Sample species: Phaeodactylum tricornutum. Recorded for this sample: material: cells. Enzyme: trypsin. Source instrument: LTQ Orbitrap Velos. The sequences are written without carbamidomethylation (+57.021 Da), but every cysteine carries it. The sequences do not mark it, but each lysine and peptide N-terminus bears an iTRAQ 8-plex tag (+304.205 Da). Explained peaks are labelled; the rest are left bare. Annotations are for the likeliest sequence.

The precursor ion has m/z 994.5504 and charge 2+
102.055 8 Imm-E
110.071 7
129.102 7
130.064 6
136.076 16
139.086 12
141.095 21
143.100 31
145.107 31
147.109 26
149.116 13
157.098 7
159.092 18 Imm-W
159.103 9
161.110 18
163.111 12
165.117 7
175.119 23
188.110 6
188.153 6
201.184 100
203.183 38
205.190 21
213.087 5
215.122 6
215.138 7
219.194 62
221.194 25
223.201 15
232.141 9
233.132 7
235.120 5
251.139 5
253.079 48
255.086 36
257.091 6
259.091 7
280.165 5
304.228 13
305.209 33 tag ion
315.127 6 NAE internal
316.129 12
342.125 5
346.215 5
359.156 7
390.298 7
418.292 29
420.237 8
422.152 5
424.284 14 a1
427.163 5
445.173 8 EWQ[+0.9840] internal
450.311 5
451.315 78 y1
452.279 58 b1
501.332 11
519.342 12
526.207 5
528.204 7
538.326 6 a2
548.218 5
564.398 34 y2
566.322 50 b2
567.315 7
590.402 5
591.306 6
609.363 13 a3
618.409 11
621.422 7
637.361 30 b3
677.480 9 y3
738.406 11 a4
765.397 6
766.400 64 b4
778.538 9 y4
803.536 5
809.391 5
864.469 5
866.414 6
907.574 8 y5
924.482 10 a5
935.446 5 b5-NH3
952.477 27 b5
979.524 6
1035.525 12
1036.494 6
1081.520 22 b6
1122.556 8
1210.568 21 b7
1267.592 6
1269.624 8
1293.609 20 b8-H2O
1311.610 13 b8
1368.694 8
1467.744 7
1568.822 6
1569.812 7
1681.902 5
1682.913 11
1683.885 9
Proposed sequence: FNAEWQ[+0.9840]ETLLK [high, 99%]
Modified residues: deamidation on Q6; Calculated monoisotopic mass: 1987.0876 Da; Mass error: -0.7 ppm; Bonds covered: 10 of 10; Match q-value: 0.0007; Protein match: Clathrin light chain (PTTT1_LOCUS8506, A0A8J9T713); Stretches of unproven order: none